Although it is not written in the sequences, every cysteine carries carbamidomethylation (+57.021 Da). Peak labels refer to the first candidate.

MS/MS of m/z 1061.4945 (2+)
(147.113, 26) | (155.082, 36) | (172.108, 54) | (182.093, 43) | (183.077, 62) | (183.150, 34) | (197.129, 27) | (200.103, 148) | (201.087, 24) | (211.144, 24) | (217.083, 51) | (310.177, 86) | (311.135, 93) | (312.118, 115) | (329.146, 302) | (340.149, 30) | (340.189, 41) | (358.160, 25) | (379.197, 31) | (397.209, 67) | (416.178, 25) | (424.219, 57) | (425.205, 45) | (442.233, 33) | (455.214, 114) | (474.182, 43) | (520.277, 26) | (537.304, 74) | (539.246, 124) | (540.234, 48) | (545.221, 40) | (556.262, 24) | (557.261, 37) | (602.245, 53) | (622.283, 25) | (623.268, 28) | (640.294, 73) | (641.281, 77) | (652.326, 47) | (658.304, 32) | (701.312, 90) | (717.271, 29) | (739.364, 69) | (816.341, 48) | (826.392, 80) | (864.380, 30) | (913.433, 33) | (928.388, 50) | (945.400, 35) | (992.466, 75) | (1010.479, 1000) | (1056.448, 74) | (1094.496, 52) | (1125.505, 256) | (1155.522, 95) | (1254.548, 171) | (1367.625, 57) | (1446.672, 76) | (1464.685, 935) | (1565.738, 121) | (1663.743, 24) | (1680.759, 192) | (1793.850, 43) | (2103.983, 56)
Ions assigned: [(147.113, "y1"), (310.177, "y2"), (537.304, "y4"), (652.326, "y5"), (739.364, "y6"), (826.392, "y7"), (913.433, "y8"), (1010.479, "y9"), (1125.505, "y10"), (1254.548, "y11"), (1367.625, "y12"), (1464.685, "y13"), (1565.738, "y14"), (1680.759, "y15"), (1793.850, "y16"), (200.103, "b2"), (329.146, "b3"), (442.233, "b4"), (557.261, "b5"), (658.304, "b6"), (520.277, "y4-NH3"), (992.466, "y9-H2O"), (1446.672, "y13-H2O"), (1663.743, "y15-NH3"), (182.093, "b2-H2O"), (183.077, "b2-NH3"), (311.135, "b3-H2O"), (312.118, "b3-NH3"), (424.219, "b4-H2O"), (425.205, "b4-NH3"), (539.246, "b5-H2O"), (540.234, "b5-NH3"), (640.294, "b6-H2O"), (641.281, "b6-NH3"), (1094.496, "b10-H2O"), (172.108, "a2"), (183.150, "internal-PL-CO"), (201.087, "internal-AE"), (211.144, "internal-PL"), (217.083, "internal-DT"), (340.149, "internal-EID-H2O"), (340.189, "internal-PLE"), (358.160, "internal-EID"), (455.214, "internal-PLED"), (474.182, "internal-PSSSD"), (602.245, "internal-PSSSDQ")]
Interpretation: QAEIDTPLEDPSSSDQVYK 99%
Mass error: -0.2 ppm; Neutral mass: 2120.974 Da; Order not fixed by the main ion series: Q1-A2, Q16-V17

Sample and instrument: The study covers Spodoptera frugiperda and Trichoplusia ni. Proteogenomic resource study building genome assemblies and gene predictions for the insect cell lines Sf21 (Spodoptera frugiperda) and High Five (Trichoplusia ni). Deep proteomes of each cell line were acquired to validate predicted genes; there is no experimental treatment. Recorded for this sample: strain: High Five; material: cells; extract: tryptic peptides, high pH reversed-phase prefractionated; method: MaxQuant Andromeda peak list, HCD FTMS. The digestion used trypsin. Processing: isotope clusters collapsed and converted to charge 1; other peaks left as measured.